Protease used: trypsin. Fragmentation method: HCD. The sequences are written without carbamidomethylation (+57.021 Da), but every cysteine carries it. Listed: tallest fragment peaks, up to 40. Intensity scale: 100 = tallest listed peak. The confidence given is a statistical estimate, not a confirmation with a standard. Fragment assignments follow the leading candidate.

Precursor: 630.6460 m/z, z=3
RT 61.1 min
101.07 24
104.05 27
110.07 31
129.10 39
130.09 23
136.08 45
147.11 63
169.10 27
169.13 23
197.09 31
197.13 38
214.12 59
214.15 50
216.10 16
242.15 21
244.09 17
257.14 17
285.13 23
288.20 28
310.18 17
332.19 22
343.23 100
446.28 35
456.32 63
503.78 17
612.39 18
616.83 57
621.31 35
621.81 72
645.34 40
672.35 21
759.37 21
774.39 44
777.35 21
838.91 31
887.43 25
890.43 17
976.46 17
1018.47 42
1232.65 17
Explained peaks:
- y(1), 147.11
- y(3), 343.23
- y(4), 456.32
- y(9)^2, 503.78
- y(11), 1232.65
- y(11)^2, 616.83
- y(14)^2, 774.39
- y(15)^2, 838.91
- b(2), 214.12
- y(1)-18, 129.10
- y(1)-17, 130.09
- y(12)-18^2, 672.35
- b(2)-17, 197.09
- internal-PV-28, 169.13
- internal-PV, 197.13
- internal-NE-28, 216.10
- internal-NE, 244.09
- immonium Q, 101.07
- immonium H, 110.07
Best hit: VNEGEEPEHQAVDIPVK
Certainty: 90%
Alternative assignments: n/a
Modified residues: none | Formula: C81H128N22O30 | Mass error: -0.3 ppm | Share of listed intensity explained: 54% | Bond coverage: 7 of 16 | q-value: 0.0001 | Observed mass: 1888.916 Da